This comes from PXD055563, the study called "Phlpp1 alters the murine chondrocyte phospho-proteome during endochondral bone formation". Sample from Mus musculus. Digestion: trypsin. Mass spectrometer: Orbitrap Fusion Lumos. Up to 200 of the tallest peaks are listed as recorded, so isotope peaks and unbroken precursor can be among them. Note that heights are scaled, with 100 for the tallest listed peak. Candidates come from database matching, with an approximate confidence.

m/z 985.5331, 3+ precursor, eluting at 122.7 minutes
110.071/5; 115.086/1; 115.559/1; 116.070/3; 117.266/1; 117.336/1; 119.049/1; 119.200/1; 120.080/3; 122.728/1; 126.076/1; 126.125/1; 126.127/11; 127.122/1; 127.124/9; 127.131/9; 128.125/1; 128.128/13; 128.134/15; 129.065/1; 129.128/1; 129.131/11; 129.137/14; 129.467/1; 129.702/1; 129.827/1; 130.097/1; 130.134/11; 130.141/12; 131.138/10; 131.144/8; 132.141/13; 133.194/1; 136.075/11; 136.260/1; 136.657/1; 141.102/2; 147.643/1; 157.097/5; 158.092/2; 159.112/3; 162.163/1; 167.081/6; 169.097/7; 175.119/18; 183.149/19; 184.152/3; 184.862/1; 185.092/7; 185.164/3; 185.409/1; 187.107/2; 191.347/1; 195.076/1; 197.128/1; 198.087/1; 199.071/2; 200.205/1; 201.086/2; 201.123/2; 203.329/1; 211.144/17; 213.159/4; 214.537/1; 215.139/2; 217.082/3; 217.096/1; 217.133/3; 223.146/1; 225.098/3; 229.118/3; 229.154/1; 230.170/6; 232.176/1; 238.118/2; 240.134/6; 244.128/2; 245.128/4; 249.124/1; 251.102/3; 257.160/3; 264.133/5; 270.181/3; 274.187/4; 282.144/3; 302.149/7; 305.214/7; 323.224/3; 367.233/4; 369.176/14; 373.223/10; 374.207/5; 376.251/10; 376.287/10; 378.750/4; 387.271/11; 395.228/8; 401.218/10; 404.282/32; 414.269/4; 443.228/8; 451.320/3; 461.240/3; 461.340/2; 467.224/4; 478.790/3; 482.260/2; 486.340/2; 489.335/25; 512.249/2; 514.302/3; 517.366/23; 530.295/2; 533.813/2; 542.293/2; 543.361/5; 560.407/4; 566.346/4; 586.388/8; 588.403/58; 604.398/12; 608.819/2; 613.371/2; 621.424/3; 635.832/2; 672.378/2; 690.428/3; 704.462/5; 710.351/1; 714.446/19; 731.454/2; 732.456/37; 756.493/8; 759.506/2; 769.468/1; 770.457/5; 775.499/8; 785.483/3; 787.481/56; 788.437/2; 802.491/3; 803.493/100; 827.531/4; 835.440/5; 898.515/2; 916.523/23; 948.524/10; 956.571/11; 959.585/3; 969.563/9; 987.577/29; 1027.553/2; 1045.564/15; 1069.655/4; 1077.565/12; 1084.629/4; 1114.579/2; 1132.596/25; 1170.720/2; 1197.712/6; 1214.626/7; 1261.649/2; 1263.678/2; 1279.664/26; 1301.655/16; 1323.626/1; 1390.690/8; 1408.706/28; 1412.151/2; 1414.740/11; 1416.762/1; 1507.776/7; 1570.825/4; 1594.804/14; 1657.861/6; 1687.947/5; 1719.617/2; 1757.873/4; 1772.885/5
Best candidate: (+304.21)-VLSQAPSPLYSVEFSEEPFGVIVR (confidence 0.99)
Molecular formula: C131[13C]7H213N29[15N]2O40
Calculated monoisotopic mass: 2953.5762 Da
From protein: Lysosomal alpha-glucosidase (Gaa, P70699)
Protein's organism: Mus musculus
Measured neutral mass: 2953.577 Da
Ions assigned: y_1 +R = 175.119, y_2 +V = 274.187, y_3 +I = 387.271, y_4 +V = 486.340, y_5 +G = 543.361, y_6 +F = 690.428, y_7 +P = 787.481, y_8 +E = 916.523, y_9 +E = 1045.564, y_10 +S = 1132.596, y_11 +F = 1279.664, y_12 +E = 1408.706, y_13 +V = 1507.776, y_14 +S = 1594.804, y_15 +Y = 1757.873, b_1 +(+304.21)-V = 404.282, b_2 +L = 517.366, b_3 +S = 604.398, b_4 +Q = 732.456, b_5 +A = 803.493, b_7 +PS = 987.577, b_8 +P = 1084.629, b_9 +L = 1197.712, y_1-NH3 = 158.092, y_2-NH3 = 257.160, y_7-NH3 = 770.457, y_8-H2O = 898.515, y_9-H2O = 1027.553, y_10-H2O = 1114.579, y_11-H2O = 1261.649, y_12-H2O = 1390.690, b_3-H2O = 586.388, b_4-H2O = 714.446, b_5-H2O = 785.483, b_7-H2O = 969.563, a_1 = 376.287, a_4 = 704.462, a_5 = 775.499, a_7 = 959.585, AP-CO internal = 141.102, GV internal = 157.097, SV-CO internal = 159.112, PS-H2O internal = 167.081, AP internal = 169.097, PL-CO internal = 183.149, PS internal = 185.092, VI-CO internal = 185.164, SV internal = 187.107, SE-H2O internal = 199.071, LS internal = 201.123, PL internal = 211.144, VI internal = 213.159, SE internal = 217.082, PF-CO internal = 217.133, VE internal = 229.118, PF internal = 245.128, YS internal = 251.102, PSP-H2O internal = 264.133, GVI internal = 270.181, PSP internal = 282.144, PFG internal = 302.149, PLY internal = 374.207, PSPL internal = 395.228, PFGV internal = 401.218, SPLY internal = 461.240, PFGVI internal = 514.302, PFGVIV internal = 613.371, Imm-F = 120.080, Imm-Y = 136.075, intact tag = 305.214, tag reporter = 126.125, tag reporter = 126.127, tag reporter = 127.122, tag reporter = 127.124, tag reporter = 127.131, tag reporter = 128.125, tag reporter = 128.128, tag reporter = 128.134, tag reporter = 129.128, tag reporter = 129.131, tag reporter = 129.137, tag reporter = 130.134, tag reporter = 130.141, tag reporter = 131.138, tag reporter = 131.144, tag reporter = 132.141, PL-CO internal+i = 184.152
Further peaks fit a co-eluting peptide: (+304.21)-ALVPAAELLDSGVISHELYQQLQR (3+, m/z 985.55): b_2 = 489.335, b_3 = 588.403, y_5 = 672.378, b_5 = 756.493, b_6 = 827.531, y_6 = 835.440, y_7 = 948.524, b_7 = 956.571, b_8 = 1069.655, y_8 = 1077.565, y_9 = 1214.626, y_10 = 1301.655, y_11 = 1414.740, y_13 = 1570.825, y_14 = 1657.861, y_15 = 1772.885